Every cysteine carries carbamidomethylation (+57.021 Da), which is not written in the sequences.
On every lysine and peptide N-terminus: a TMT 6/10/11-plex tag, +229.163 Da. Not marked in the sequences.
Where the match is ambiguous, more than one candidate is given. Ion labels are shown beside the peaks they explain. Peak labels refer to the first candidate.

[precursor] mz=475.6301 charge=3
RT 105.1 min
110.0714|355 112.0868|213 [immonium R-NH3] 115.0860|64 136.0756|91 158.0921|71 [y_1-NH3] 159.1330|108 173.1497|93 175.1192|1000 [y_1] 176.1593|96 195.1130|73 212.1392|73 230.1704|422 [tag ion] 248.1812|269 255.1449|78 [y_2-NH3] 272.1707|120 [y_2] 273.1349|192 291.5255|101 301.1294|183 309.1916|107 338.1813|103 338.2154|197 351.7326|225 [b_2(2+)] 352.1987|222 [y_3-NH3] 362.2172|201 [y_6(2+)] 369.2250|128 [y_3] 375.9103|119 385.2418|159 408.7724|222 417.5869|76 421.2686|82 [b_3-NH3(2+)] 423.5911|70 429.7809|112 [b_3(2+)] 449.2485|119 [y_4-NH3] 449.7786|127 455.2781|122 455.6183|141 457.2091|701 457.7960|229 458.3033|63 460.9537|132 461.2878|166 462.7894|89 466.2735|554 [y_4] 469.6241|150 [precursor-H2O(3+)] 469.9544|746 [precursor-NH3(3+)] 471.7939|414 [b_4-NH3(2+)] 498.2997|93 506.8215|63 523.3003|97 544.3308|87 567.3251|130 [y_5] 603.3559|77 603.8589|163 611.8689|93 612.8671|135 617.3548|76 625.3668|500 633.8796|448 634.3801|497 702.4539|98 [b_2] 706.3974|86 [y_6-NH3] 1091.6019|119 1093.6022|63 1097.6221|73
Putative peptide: KDRTPPPR
Confidence in the match: very high, 99%
Formula: C57[13C]8H111N17[15N]2O16
Calculated monoisotopic mass: 1423.8665 Da
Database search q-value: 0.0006
Protein: Small ribosomal subunit protein eS26 (Rps26, P62855)
Location: 93-100
Protein's organism: Mus musculus

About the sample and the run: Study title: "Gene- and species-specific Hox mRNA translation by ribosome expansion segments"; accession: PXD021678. Organism(s): Mus musculus. Digestion was done with trypsin. Data were collected with HCD fragmentation on LTQ Orbitrap Elite.